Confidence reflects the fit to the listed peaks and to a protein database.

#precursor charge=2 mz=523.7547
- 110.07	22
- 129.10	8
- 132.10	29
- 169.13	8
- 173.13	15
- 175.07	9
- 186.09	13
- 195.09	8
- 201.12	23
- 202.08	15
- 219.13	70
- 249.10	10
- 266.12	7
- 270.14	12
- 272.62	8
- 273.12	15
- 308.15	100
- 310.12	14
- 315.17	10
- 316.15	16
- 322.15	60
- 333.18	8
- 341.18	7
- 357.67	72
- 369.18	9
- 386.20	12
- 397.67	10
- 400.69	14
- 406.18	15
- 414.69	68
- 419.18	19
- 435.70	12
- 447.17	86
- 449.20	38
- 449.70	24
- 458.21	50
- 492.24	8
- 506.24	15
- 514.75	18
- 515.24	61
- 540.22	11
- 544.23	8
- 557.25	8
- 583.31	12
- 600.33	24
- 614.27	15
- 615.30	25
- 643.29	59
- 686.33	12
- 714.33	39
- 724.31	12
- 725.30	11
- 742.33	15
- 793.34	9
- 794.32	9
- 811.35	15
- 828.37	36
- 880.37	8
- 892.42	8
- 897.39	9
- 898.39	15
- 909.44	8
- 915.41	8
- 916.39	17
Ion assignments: y1 +L = 132.10, y2 +S = 219.13, y3 +N = 333.18, y6 +PVA = 600.33, y9 +GDH = 909.44, b2 +HG = 195.09, b3 +D = 310.12, b4 +H = 447.17, b5 +P = 544.23, b5²⁺ = 272.62, b6 +V = 643.29, b6²⁺ = 322.15, b7 +A = 714.33, b7²⁺ = 357.67, b8 +N = 828.37, b8²⁺ = 414.69, b9 +S = 915.41, b9²⁺ = 458.21, y2-H2O = 201.12, y3-H2O = 315.17, y3-NH3 = 316.15, y4-H2O = 386.20, y6-NH3 = 583.31, y9-NH3 = 892.42, b8-NH3 = 811.35, b8-NH3²⁺ = 406.18, b9-H2O = 897.39, b9-NH3 = 898.39, b9-H2O²⁺ = 449.20, b9-NH3²⁺ = 449.70, a4 = 419.18, a6 = 615.30, a7 = 686.33, precursor-H2O²⁺ = 514.75, precursor-NH3²⁺ = 515.24, int. AN = 186.09, int. NS = 202.08, int. ANS = 273.12, immonium H = 110.07
Proposed sequence: HGDHPVANSL - 0.99
Chemical formula: C44H67N15O15
Error: +0.7 ppm
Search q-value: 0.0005
Precursor neutral mass: 1045.495 Da
Stretches of unproven order: none

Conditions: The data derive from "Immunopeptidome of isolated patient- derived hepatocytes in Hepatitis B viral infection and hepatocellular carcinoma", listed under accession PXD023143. Derived from Homo sapiens. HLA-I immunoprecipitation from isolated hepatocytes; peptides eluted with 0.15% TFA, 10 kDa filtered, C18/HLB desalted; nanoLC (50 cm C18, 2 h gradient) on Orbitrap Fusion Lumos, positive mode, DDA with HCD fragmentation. Sample details: extract: HLA-I bound peptides (immunoprecipitation). The workflow contained no protease digestion step. Peptides were fragmented with HCD and the spectra were recorded on Orbitrap Fusion Lumos.